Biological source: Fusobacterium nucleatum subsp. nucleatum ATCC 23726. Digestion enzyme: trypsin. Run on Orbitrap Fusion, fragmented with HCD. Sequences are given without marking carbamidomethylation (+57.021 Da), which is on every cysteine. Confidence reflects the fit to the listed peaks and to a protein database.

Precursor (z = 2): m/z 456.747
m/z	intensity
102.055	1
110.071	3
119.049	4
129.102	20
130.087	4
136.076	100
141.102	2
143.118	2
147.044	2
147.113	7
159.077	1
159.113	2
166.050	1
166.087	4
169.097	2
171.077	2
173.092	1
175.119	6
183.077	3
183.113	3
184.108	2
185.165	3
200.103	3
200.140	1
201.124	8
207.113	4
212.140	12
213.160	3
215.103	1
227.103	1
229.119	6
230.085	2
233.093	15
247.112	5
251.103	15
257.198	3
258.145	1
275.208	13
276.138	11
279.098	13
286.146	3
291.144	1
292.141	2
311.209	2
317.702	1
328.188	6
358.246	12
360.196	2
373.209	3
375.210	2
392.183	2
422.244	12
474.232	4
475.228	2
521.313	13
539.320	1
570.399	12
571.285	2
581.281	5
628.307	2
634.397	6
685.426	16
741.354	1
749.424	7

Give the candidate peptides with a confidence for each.
1. YDIVM(ox)KK (99%)

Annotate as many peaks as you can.
y1 at 147.11, y2 at 275.21, y3 at 422.24, y4 at 521.31, y5 at 634.40, y5^2 at 317.70, y6 at 749.42, b2 at 279.10, b3 at 392.18, y1-18 at 129.10, y1-17 at 130.09, y2-18 at 257.20, y3-64 at 358.25, y5-64 at 570.40, y6-64 at 685.43, a2 at 251.10, internal IV-28 at 185.17, internal DI-28 at 201.12, internal IV at 213.16, internal DI at 229.12, internal VM(ox) at 247.11, internal M(ox)K at 276.14, internal DIV at 328.19, internal IVM(ox) at 360.20, internal VM(ox)K at 375.21, immonium Y at 136.08

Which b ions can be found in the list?
b2 and b3.

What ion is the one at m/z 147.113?
m/z 147.113: y1, the last residue (K), charge 1+.